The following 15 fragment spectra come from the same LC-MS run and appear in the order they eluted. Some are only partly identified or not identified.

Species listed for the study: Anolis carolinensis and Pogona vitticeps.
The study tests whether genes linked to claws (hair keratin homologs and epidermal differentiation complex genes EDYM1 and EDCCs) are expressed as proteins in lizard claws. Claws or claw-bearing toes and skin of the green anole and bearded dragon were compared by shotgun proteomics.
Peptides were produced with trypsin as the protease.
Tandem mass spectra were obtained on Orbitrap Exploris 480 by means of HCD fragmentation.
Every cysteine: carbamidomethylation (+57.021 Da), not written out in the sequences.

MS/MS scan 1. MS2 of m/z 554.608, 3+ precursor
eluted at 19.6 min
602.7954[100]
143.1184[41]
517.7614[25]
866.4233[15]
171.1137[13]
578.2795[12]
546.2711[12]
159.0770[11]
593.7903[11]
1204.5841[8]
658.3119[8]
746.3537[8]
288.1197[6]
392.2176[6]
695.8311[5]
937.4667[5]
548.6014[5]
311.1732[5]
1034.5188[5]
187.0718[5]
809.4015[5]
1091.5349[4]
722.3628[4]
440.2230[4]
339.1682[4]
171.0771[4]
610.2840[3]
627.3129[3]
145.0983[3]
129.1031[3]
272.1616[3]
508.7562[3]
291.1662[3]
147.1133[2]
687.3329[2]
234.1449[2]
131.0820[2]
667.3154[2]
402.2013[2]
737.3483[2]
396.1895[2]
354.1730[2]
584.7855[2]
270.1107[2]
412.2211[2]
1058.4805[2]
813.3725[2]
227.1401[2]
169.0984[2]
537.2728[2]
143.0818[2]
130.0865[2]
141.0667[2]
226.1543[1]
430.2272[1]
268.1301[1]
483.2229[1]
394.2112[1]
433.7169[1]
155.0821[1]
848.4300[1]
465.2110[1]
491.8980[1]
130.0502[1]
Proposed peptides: not identified

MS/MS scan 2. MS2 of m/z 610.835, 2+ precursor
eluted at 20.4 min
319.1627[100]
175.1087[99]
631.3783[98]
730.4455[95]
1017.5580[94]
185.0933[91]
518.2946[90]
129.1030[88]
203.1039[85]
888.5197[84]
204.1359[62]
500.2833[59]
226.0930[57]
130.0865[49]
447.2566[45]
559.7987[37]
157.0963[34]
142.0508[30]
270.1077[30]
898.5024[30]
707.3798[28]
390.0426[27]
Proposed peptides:
#1 TTESAVIAKDGK isolated at M+1 | 99%
Modifications: none
Assignments: 129.10 is y1-H2O, 130.09 is y1-NH3, 175.11 is a2, 185.09 is b2-H2O, 203.10 is b2, 204.14 is y2, 319.16 is y3, 447.26 is y4, 500.28 is y5-H2O, 518.29 is y5, 559.80 is y11^2, 631.38 is y6, 730.45 is y7, 888.52 is y9, 1017.56 is y10

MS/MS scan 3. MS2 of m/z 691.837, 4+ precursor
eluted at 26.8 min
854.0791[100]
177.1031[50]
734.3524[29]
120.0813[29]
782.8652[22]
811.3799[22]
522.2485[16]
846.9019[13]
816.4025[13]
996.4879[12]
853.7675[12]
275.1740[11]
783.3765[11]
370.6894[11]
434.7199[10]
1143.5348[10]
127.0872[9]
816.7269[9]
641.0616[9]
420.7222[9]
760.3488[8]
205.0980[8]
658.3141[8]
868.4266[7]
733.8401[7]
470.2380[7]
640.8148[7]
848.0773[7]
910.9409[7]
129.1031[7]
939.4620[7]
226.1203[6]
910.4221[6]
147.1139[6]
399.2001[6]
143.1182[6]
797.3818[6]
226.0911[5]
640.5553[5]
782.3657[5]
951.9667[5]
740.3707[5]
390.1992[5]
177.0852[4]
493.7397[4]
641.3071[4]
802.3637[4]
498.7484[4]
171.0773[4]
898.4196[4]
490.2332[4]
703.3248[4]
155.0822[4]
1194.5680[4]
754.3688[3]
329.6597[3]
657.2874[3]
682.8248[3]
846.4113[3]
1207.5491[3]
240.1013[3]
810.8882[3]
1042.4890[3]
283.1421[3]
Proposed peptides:
#1 GFP[Oxidation]GERGVQGAAGPP[Oxidation]GPRGANGSPGNDGAK | 60%
Assignments: 120.08 is imm. F, 127.09 is internal GP-CO, 129.10 is y1-H2O, 147.11 is y1, 155.08 is internal GP, 171.08 is internal P[Oxidation]G, 177.10 is a2, 205.10 is b2, 226.12 is internal AGP, 275.17 is y3, 329.66 is y7^2, 390.20 is y4, 522.25 is y17^3, 640.81 is b14-NH3^2, 658.31 is y7, 734.35 is b16^2, 754.37 is b25^3, 782.87 is b17^2, 797.38 is y26^3, 802.36 is y9, 811.38 is y18^2, 816.40 is b8, 846.90 is y19^2, 854.08 is y28^3, 910.94 is y21^2, 1143.53 is b12

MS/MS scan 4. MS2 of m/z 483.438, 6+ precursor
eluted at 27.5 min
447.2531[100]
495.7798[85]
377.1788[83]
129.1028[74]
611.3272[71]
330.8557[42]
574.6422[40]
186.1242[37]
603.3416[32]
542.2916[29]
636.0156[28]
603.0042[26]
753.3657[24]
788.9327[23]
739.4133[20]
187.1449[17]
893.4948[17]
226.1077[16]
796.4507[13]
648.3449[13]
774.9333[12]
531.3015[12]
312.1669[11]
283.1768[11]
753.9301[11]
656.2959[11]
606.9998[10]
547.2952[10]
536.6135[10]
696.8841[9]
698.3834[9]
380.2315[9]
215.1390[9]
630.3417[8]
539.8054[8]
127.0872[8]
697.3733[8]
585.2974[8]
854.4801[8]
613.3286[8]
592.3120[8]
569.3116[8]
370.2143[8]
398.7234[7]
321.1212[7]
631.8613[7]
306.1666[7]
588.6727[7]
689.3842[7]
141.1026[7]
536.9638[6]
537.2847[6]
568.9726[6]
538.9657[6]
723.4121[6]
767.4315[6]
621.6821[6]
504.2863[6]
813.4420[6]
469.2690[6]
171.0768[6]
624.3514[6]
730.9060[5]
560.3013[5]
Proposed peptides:
#1 GSGKPSRPSK[Carbamyl]SAVARDPIAPPGKPQNPR | 15%
#2 [Carbamyl]-GSGKPSRPSKSAVARDPIAPPGKPQNPR | 10%
#3 GSGK[Carbamyl]PSRPSKSAVARDPIAPPGKPQNPR | 5%
The site of the modification is ambiguous.
Assignments under the best match: 186.12 is internal GK, 283.18 is internal GKP, 306.17 is y5^2, 312.17 is b4-H2O, 330.86 is y9^3, 370.21 is y6^2, 380.23 is internal PPGK, 398.72 is y7^2, 447.25 is y8^2, 495.78 is y9^2, 531.30 is y10^2, 542.29 is b16^3, 574.64 is b17^3, 592.31 is b12^2, 611.33 is y5, 613.33 is internal PSK[Carbamyl]SAV, 624.35 is y18^3, 636.02 is b19^3, 739.41 is y6, 796.45 is y7, 893.49 is y8

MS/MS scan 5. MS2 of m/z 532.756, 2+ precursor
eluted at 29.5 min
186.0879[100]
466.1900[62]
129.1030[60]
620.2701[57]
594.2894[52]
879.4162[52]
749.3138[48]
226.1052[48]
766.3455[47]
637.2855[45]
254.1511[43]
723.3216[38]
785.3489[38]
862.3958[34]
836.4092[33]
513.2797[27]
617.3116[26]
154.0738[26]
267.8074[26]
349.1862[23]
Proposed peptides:
#1 ANLEK[Carbamyl]MCR | 90%
Modifications: carbamylation on K5
Assignments: 186.09 is b2, 466.19 is y3, 620.27 is y4-NH3, 637.29 is y4, 749.31 is y5-NH3, 766.35 is y5, 862.40 is y6-NH3, 879.42 is y6

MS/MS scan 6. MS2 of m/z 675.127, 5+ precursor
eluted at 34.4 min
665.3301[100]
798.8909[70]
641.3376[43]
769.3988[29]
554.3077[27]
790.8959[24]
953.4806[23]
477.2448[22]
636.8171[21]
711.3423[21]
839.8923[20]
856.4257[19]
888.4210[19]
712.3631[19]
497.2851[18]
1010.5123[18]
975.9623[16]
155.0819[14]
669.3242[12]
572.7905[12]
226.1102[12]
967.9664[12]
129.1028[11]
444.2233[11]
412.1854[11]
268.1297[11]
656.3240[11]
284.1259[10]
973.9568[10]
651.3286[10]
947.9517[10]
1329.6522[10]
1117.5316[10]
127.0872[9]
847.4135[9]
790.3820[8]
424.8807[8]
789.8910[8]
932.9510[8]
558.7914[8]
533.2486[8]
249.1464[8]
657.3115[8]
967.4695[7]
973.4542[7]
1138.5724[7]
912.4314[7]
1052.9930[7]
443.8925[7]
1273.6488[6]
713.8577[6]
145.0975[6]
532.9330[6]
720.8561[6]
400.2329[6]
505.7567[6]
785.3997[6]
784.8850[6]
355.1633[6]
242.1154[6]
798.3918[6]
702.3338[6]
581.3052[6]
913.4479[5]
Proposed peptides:
#1 GM[Oxidation]KGHRGFSGLQGPP[Oxidation]GPP[Oxidation]GSPGEQGPSGASGPAGPR | 65%
Assignments: 127.09 is internal GP-CO, 155.08 is internal GP, 242.12 is internal GSP, 249.15 is y5^2, 268.13 is internal GPP[Oxidation], 284.13 is internal PGE, 355.16 is internal PP[Oxidation]GS, 400.23 is y4, 412.19 is internal PGEQ, 424.88 is b12^3, 443.89 is b13^3, 444.22 is b8^2, 477.24 is y11^2, 497.29 is y5, 505.76 is y12^2, 532.93 is b16^3, 554.31 is y6, 572.79 is b11^2, 636.82 is b12^2, 641.34 is y7, 656.32 is b13-H2O^2, 665.33 is b13^2, 702.33 is b22^3, 711.34 is y16^2, 713.86 is b14^2, 769.40 is y9, 789.89 is b16-H2O^2, 790.38 is b16-NH3^2, 798.89 is b16^2, 839.89 is y19^2, 847.41 is b17^2, 856.43 is y10, 888.42 is y20^2, 953.48 is y11, 967.47 is b20-NH3^2, 967.97 is b20-NH3^2 13C, 973.45 is y22^2, 973.96 is y22^2 13C, 975.96 is b20^2, 1010.51 is y12, 1052.99 is b22^2, 1117.53 is b23^2, 1138.57 is y13, 1329.65 is b13

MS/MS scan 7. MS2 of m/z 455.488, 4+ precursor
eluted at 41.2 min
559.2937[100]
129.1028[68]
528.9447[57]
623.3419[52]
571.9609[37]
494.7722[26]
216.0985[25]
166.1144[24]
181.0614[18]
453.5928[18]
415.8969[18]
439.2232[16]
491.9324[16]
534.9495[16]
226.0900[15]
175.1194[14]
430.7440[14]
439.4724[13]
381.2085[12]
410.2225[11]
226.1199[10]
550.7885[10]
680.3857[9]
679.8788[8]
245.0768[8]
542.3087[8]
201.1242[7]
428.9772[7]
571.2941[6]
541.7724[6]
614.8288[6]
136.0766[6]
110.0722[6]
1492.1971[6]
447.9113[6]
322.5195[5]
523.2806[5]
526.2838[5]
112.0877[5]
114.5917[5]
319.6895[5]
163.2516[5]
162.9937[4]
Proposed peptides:
#1 SQEDLKEQVAMVERR isolated at M+1 | 99%
Modifications: none
Assignments: 112.09 is imm. R-NH3, 166.11 is y2^2, 175.12 is y1, 216.10 is b2, 245.08 is internal ED, 381.21 is y6^2, 415.90 is y10^3, 430.74 is y7^2, 453.59 is y11^3, 491.93 is y12^3, 494.77 is y8^2, 534.95 is y13^3, 542.31 is y4-NH3, 559.29 is y9^2, 614.83 is y10-NH3^2, 623.34 is y10^2, 679.88 is y11^2, 680.39 is y11^2 13C

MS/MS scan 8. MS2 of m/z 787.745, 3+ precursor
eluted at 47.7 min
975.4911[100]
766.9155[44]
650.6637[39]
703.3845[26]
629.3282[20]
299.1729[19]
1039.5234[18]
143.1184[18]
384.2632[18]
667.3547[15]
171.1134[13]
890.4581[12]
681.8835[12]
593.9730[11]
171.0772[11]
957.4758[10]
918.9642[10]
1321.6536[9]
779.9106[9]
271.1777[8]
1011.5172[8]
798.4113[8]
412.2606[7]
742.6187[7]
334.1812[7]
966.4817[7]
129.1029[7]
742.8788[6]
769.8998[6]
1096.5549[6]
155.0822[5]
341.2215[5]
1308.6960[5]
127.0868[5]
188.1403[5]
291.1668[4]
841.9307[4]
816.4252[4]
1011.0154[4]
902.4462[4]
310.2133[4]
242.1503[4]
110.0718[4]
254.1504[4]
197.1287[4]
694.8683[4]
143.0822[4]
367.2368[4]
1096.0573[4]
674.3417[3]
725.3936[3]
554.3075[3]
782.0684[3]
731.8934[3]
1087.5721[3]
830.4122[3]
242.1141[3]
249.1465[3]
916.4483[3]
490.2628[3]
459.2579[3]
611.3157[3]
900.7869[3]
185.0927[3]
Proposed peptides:
#1 GILGAP[Oxidation]GPSGPAGARGLTGEP[Oxidation]GPAGSK | 75%
Assignments: 127.09 is internal GP-CO, 129.10 is y1-H2O, 143.08 is internal P[Oxidation]G-CO, 143.12 is a2, 155.08 is internal GP, 171.08 is internal P[Oxidation]G, 171.11 is b2, 185.09 is internal AP[Oxidation], 242.11 is internal GAP[Oxidation], 242.15 is internal LGA, 291.17 is y3, 341.22 is b4, 384.26 is a5, 412.26 is b5, 459.26 is y5, 611.32 is y7-H2O, 629.33 is y7, 769.90 is y17^2, 782.07 is precursor-NH3^3, 798.41 is y18^2, 841.93 is y19^2, 890.46 is y20^2, 916.45 is y10, 918.96 is y21^2, 966.48 is y22-H2O^2, 975.49 is y22^2, 1011.02 is y23^2, 1011.52 is y11-H2O, 1039.52 is y24^2, 1096.06 is y25^2, 1096.55 is y25^2 13C

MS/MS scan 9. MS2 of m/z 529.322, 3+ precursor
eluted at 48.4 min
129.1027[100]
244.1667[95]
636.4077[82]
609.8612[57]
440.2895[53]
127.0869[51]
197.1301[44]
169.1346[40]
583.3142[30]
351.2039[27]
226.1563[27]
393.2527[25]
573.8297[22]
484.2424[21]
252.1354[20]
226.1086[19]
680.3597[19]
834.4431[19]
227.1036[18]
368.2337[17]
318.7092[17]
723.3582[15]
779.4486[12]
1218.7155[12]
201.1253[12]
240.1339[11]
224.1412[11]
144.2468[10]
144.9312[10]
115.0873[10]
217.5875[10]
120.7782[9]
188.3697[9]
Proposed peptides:
#1 [Carbamyl]-KPVPEEKVPVPVPK | 20%
#2 K[Carbamyl]PVPEEKVPVPVPK | 10%
The site of the modification is ambiguous.
Assignments under the best match: 129.10 is y1-H2O, 169.13 is internal PV-CO, 197.13 is internal PV, 224.14 is b4-H2O^2, 226.16 is y2-H2O, 227.10 is internal PE, 244.17 is y2, 252.14 is b2-NH3, 318.71 is y6^2, 351.20 is b3-NH3, 368.23 is b3, 393.25 is internal VPVP, 440.29 is y4, 484.24 is internal PEEK, 573.83 is b10^2, 583.31 is internal PEEKV, 609.86 is y11^2, 636.41 is y6, 680.36 is internal PVPEEK, 834.44 is b7-NH3, 1218.72 is y11

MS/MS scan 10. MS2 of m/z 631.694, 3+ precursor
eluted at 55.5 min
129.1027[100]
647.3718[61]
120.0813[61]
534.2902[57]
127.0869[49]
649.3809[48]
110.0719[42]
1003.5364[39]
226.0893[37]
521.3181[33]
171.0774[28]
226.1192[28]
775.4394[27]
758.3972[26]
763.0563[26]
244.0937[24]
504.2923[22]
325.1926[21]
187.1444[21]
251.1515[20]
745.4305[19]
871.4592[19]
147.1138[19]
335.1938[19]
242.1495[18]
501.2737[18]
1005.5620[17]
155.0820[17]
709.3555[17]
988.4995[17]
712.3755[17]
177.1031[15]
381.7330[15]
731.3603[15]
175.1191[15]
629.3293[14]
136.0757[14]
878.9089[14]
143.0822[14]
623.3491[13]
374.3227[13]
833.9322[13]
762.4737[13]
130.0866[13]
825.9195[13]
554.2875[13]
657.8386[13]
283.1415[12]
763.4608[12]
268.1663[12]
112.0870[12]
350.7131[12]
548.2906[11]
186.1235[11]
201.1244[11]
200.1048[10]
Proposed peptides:
#1 HLVK[Carbamyl]QIQDLQIAQTSK | 90%
Modifications: carbamylation on K4
Assignments: 110.07 is imm. H, 129.10 is y1-H2O, 130.09 is y1-NH3, 147.11 is y1, 251.15 is b2, 325.19 is b5^2, 335.19 is y3, 381.73 is b6^2, 504.29 is b4-NH3, 521.32 is b4, 534.29 is y5, 647.37 is y6, 649.38 is b5, 745.43 is b6-NH3, 758.40 is y7-NH3, 762.47 is b6, 775.44 is y7, 1003.54 is y9, 1005.56 is b8

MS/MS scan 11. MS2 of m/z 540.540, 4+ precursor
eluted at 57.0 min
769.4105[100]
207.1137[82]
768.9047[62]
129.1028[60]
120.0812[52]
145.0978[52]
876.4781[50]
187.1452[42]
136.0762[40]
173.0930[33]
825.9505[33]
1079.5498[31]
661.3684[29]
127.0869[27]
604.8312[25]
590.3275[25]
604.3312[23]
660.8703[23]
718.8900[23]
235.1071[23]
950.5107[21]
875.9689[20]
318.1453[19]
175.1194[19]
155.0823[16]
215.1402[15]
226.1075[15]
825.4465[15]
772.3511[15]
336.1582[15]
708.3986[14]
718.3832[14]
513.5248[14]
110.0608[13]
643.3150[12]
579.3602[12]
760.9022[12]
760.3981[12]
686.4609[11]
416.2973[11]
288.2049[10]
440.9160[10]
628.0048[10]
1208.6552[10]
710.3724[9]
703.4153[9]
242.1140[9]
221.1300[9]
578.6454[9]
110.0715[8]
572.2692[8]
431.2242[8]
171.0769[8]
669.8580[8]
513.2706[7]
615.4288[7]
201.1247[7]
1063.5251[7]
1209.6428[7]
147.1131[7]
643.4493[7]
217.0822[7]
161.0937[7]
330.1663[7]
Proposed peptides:
#1 ATSFTITDLKENQEYKIR isolated at M+2 | 99%
Modifications: none
Assignments: 120.08 is imm. F, 136.08 is imm. Y, 145.10 is a2, 155.08 is b2-H2O, 173.09 is b2, 175.12 is y1, 242.11 is b3-H2O, 288.20 is y2, 318.15 is internal TSF-H2O, 330.17 is internal ITD, 336.16 is internal TSF, 416.30 is y3, 440.92 is y10^3, 579.36 is y4, 604.33 is y9^2, 604.83 is y9^2 13C, 660.87 is y10^2, 661.37 is y10^2 13C, 708.40 is y5, 718.38 is y11^2, 718.89 is y11^2 13C, 760.40 is y12-NH3^2, 760.90 is y12-NH3^2 13C, 768.90 is y12^2, 769.41 is y12^2 13C, 825.45 is y13^2, 825.95 is y13^2 13C, 875.97 is y14^2, 876.48 is y14^2 13C, 950.51 is y7, 1079.55 is y8

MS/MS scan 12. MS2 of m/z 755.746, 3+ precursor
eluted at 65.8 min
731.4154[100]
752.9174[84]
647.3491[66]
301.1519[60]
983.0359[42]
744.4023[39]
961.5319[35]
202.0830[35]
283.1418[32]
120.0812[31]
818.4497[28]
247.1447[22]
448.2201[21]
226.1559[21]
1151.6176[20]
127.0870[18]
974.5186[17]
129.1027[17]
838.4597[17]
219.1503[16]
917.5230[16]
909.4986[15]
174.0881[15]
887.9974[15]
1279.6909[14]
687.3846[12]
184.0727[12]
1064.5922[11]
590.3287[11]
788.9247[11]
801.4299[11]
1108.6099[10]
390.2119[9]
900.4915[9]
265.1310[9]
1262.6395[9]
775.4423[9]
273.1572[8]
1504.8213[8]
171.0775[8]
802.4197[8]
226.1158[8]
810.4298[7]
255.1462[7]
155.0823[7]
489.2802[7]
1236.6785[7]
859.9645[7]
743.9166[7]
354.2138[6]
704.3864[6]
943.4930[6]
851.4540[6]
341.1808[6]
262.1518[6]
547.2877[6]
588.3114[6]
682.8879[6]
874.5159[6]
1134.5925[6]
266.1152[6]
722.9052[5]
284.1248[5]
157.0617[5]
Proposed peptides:
#1 NSVFVVDPKQSFVK[Carbamyl]GTVQSR | 90%
Modifications: carbamylation on K14
Assignments: 120.08 is imm. F, 174.09 is a2, 184.07 is b2-H2O, 202.08 is b2, 219.15 is internal VF-CO, 226.16 is internal PK, 247.14 is internal VF, 262.15 is y2, 273.16 is a3, 283.14 is b3-H2O, 284.12 is b3-NH3, 301.15 is b3, 341.18 is internal DPK, 354.21 is internal PKQ, 390.21 is y3, 448.22 is b4, 489.28 is y4, 547.29 is b5, 588.31 is internal PKQSF, 590.33 is y5, 647.35 is y6, 687.38 is internal PKQSFV, 704.39 is y12^2, 743.92 is y13-H2O^2, 744.40 is y13-NH3^2, 752.92 is y13^2, 801.43 is y7-NH3, 810.43 is y14^2, 818.45 is y7, 851.45 is y15-NH3^2, 859.96 is y15^2, 900.49 is y8-NH3, 909.50 is y16^2, 917.52 is y8, 974.52 is y17-NH3^2, 983.04 is y17^2, 1064.59 is y9, 1134.59 is y10-NH3, 1151.62 is y10, 1262.64 is y11-NH3, 1279.69 is y11, 1504.82 is y13

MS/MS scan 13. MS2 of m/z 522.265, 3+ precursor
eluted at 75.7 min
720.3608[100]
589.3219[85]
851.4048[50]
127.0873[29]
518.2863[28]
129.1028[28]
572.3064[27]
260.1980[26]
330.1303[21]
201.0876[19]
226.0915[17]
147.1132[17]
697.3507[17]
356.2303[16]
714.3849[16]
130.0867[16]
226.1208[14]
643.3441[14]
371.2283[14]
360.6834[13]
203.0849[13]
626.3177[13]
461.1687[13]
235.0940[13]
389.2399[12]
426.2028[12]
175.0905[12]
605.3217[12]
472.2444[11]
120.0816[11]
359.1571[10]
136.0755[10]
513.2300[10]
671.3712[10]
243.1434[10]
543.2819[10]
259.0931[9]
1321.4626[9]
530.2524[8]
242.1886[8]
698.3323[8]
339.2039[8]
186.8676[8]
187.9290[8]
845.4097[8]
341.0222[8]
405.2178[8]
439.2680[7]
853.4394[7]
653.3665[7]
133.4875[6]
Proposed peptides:
#1 [Carbamyl]-KAITDAAMMAEELK | 75%
#2 K[Carbamyl]AITDAAMMAEELK | 10%
The site of the modification is ambiguous.
Assignments under the best match: 129.10 is y1-H2O, 130.09 is y1-NH3, 147.11 is y1, 175.09 is internal AM-CO, 201.09 is internal AE, 203.08 is internal AM, 226.12 is b2-NH3, 242.19 is y2-H2O, 243.14 is b2, 259.09 is internal EE, 260.20 is y2, 330.13 is internal AEE, 339.20 is b3-NH3, 356.23 is b3, 359.16 is internal TDAA, 360.68 is y6^2, 371.23 is y3-H2O, 389.24 is y3, 426.20 is y7^2, 439.27 is b4-H2O, 461.17 is internal MAEE, 518.29 is y4, 572.31 is b5, 589.32 is y5, 626.32 is b6-NH3, 643.34 is b6, 697.35 is y13^2, 714.38 is b7, 720.36 is y6, 845.41 is b8, 851.40 is y7

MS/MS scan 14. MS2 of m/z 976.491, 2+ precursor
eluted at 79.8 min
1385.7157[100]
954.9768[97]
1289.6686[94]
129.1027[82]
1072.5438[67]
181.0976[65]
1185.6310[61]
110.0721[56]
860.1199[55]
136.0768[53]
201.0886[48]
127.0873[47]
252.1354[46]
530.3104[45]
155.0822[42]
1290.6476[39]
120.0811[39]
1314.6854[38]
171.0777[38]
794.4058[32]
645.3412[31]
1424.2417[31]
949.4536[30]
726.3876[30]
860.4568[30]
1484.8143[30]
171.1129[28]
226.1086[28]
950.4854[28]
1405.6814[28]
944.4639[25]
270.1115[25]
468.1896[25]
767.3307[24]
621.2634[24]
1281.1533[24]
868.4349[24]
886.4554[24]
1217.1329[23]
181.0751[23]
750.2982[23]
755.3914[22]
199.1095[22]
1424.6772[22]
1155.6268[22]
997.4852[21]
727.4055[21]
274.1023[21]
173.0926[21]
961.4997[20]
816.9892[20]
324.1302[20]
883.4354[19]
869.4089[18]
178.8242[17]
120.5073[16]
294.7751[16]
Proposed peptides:
#1 [Carbamyl]-HADTVAELGEQIDNLQR | 80%
Assignments: 110.07 is imm. H, 181.08 is b1, 468.19 is b4, 530.31 is y4, 645.34 is y5, 767.33 is b7, 886.46 is y16^2, 1072.54 is y9, 1185.63 is y10, 1314.69 is y11, 1385.72 is y12, 1484.81 is y13

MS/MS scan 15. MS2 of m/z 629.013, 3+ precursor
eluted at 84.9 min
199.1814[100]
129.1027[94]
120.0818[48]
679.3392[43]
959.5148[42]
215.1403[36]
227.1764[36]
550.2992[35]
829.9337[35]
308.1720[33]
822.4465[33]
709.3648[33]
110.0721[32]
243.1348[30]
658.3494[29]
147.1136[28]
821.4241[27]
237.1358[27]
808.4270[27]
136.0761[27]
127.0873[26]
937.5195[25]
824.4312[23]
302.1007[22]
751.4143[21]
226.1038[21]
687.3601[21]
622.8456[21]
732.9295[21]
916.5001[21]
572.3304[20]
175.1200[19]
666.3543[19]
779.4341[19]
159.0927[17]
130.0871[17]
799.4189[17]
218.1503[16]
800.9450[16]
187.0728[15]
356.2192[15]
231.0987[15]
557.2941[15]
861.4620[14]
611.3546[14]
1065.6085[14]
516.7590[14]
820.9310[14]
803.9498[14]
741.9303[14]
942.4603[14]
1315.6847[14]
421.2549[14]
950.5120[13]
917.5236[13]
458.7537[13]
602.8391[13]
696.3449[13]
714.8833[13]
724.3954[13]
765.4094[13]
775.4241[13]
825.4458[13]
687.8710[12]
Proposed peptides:
#1 LLETIDQLHLEFSK[Carbamyl]R | 80%
Assignments: 110.07 is imm. H, 120.08 is imm. F, 175.12 is y1, 199.18 is a2, 227.18 is b2, 356.22 is b3, 658.35 is y10^2, 709.36 is y5, 714.88 is y11^2, 765.41 is y12^2, 820.93 is y13-H2O^2, 821.42 is y13-NH3^2, 822.45 is y6, 829.93 is y13^2, 959.51 is y7, 1315.68 is y10